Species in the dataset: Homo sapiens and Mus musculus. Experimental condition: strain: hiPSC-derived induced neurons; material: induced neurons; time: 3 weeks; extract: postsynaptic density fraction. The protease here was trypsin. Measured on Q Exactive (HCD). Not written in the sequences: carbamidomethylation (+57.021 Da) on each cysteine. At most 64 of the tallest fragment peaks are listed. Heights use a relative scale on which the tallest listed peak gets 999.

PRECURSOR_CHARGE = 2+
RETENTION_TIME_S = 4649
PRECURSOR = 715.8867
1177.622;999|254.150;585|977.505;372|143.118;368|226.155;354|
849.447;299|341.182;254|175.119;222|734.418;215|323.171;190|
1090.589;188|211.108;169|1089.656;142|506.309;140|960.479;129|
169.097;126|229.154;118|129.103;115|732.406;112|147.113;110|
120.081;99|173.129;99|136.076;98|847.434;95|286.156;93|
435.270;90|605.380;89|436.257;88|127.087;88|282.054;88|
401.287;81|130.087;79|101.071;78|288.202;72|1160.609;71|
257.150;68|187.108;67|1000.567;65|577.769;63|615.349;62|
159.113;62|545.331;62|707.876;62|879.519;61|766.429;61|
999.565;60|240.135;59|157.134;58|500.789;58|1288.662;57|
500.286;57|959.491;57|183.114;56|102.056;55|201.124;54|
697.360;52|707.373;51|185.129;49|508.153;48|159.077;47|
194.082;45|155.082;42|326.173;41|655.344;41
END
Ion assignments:
- immonium Q, 101.071
- immonium E, 102.056
- immonium F, 120.081
- int(SL-CO), 173.129
- y1, 175.119
- int(SL-H2O), 183.114
- int(SL), 201.124
- a2, 226.155
- b2, 254.150
- y2, 288.202
- b3-H2O, 323.171
- b3, 341.182
- y3, 435.270
- b4-H2O, 436.257
- y4, 506.309
- y5, 605.380
- p-NH3²⁺, 707.373
- p-NH3²⁺ iso1, 707.876
- y6, 734.418
- y7, 849.447
- y8-H2O, 959.491
- y8-NH3, 960.479
- y8, 977.505
- y9, 1090.589
- y10, 1177.622
- y11-NH3, 1288.662
What it could be: {"[+26.0157]-VQSLQDEVAFLR": "85%"}
Modified residues: an acetaldehyde adduct on the N-terminus
Calculated mass: 1429.7565 Da
Matched intensity: 61%
Backbone bonds with an ion: 10 of 11
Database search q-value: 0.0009
Residues the ladder does not order: V1-Q2